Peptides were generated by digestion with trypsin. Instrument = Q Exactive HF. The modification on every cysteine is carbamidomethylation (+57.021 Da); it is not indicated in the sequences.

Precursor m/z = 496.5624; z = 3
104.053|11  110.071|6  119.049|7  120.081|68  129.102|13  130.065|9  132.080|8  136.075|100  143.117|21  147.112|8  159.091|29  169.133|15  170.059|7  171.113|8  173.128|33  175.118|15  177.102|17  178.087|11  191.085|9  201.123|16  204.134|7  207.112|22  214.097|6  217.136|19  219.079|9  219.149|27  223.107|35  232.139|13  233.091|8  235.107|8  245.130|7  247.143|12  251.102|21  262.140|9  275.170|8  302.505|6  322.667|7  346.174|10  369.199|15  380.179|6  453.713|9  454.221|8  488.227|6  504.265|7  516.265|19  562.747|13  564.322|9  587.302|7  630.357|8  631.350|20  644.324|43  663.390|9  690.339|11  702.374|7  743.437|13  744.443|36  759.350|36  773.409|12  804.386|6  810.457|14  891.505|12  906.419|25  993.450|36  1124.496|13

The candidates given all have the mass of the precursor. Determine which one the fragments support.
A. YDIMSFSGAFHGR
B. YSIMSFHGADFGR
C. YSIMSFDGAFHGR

Choice C (YSIMSFDGAFHGR). The b and y ion matches total 7 for A, 10 for B and 15 for C.

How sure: very strong, 99%
Interpreted peaks: {"104.053": "immonium M", "110.071": "immonium H", "120.081": "immonium F", "136.075": "immonium Y", "173.128": "int. SI-CO", "175.118": "y1", "191.085": "int. MS-CO", "201.123": "int. SI", "207.112": "int. SF-CO", "217.136": "int. IM-CO", "219.079": "int. MS", "223.107": "a2", "232.139": "y2", "233.091": "b2-H2O", "235.107": "int. SF", "245.130": "int. IM", "251.102": "b2", "322.667": "y6^2", "346.174": "b3-H2O", "369.199": "y3", "380.179": "y7^2", "453.713": "y8^2", "488.227": "y9-H2O^2", "516.265": "y4", "562.747": "y10^2", "587.302": "y5", "644.324": "y6", "759.350": "y7", "906.419": "y8", "993.450": "y9", "1124.496": "y10"}